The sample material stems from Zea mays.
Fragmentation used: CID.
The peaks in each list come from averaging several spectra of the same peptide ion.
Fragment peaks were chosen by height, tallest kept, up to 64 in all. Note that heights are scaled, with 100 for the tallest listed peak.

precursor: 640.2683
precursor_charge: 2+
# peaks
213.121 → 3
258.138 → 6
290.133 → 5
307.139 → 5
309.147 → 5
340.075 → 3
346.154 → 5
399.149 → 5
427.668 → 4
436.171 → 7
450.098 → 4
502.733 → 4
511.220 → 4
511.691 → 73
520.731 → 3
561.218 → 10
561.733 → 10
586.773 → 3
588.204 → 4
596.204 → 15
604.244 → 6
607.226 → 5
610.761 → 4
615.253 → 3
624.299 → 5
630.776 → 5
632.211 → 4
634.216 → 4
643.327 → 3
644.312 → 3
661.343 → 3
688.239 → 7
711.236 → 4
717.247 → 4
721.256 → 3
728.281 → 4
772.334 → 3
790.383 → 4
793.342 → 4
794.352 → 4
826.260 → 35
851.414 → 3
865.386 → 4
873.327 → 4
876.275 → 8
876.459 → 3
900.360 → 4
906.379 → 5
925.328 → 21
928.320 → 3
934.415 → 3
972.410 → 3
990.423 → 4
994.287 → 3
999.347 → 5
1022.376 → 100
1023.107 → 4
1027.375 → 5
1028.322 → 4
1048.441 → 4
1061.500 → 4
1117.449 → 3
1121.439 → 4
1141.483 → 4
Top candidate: SAVPVDDC[Carbamidomethyl]EC[Carbamidomethyl]K
Match confidence: firm, 99%
Modifications: carbamidomethylation on C8 and carbamidomethylation on C10 | Formula: C50H82N14O21S2 | Share of listed intensity explained: 57% | Bonds covered: 8 of 10 | Stretches of unproven order: S1-A2, C10-K11
Peak identities: 258.138 -> b(3) | 307.139 -> y(2) | 436.171 -> y(3) | 450.098 -> internal-C[Carbamidomethyl]EC[Carbamidomethyl] | 511.691 -> y(8)^2+ | 561.218 -> y(9)^2+ | 596.204 -> y(4) | 711.236 -> y(5) | 826.260 -> y(6) | 925.328 -> y(7) | 1022.376 -> y(8) | 1121.439 -> y(9)